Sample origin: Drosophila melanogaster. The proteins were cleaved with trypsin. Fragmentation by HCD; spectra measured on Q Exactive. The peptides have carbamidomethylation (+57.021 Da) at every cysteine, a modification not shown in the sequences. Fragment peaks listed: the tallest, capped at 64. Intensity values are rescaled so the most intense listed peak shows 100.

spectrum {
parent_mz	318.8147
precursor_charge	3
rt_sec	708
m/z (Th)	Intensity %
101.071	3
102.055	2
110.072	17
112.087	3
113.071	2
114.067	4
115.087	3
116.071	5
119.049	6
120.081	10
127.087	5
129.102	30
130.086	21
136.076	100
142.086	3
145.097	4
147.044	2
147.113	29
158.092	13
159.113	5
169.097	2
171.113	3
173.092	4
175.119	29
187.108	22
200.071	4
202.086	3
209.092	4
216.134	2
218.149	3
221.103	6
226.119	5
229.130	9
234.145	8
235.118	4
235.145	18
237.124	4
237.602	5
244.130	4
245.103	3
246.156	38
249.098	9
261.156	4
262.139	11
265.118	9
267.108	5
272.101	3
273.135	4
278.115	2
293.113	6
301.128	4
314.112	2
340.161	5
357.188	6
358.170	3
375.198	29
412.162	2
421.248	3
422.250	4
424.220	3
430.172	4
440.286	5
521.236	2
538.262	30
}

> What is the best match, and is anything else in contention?
TYEHYNK
Confidence: 0.95

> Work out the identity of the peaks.
- immonium Y, 136.076
- y1-H2O, 129.102
- y1, 147.113
- y1-NH3, 130.086
- immonium H, 110.072
- b2, 265.118
- int. YEH, 430.172
- y2-NH3, 244.130
- a2, 237.124
- y2, 261.156
- y3, 424.220
- immonium E, 102.055
- int. YEH-H2O, 412.162

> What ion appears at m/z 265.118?
The ion b2 accounts for m/z 265.118: the first 2 residues (TY), charge 1+.

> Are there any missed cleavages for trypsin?
Missed cleavages: none.